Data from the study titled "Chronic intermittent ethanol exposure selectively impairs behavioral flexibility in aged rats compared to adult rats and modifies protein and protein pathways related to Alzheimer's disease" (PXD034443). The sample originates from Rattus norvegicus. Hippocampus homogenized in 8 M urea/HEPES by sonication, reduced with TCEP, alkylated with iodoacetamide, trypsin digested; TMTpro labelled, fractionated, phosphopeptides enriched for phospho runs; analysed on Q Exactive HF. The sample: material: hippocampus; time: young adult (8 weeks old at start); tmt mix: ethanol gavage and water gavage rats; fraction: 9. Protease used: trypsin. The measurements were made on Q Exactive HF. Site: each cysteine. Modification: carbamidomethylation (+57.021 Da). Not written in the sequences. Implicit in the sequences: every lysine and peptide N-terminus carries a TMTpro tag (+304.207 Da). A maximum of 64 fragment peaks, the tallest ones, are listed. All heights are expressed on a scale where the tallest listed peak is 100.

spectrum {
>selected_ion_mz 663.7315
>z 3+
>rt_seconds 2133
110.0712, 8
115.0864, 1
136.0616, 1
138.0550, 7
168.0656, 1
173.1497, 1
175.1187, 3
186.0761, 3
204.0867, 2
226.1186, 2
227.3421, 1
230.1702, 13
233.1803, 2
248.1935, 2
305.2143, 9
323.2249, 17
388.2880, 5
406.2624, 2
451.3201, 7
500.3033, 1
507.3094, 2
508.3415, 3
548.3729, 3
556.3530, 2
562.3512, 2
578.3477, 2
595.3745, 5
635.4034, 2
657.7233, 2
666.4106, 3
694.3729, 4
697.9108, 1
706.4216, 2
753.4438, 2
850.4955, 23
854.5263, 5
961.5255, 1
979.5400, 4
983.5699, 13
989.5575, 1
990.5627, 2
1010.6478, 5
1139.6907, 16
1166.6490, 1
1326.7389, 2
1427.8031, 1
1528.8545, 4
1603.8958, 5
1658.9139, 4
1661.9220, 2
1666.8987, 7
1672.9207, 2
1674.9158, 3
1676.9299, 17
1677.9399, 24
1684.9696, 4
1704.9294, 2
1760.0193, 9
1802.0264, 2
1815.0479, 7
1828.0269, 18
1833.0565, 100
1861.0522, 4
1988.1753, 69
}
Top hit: TTAKEPSASGK, probability 0.99
Mods: only the fixed ones | Theoretical neutral mass: 1988.1724 Da | Precursor error: +0.1 ppm | Matched intensity: 18% | Cleavages seen: 10 of 10 | Precursor neutral mass: 1988.173 Da | Order not shown by the fragments: none
Labelled peaks: 305.21: intact tag, 406.26: b1, 451.32: y1, 507.31: b2, 508.34: y2, 578.35: b3, 595.37: y3, 657.72: precursor-18(3+), 666.41: y4, 697.91: b8(2+), 706.42: y8(2+), 753.44: y5, 850.50: y6, 961.53: y7-18, 979.54: y7, 1010.65: b4, 1139.69: b5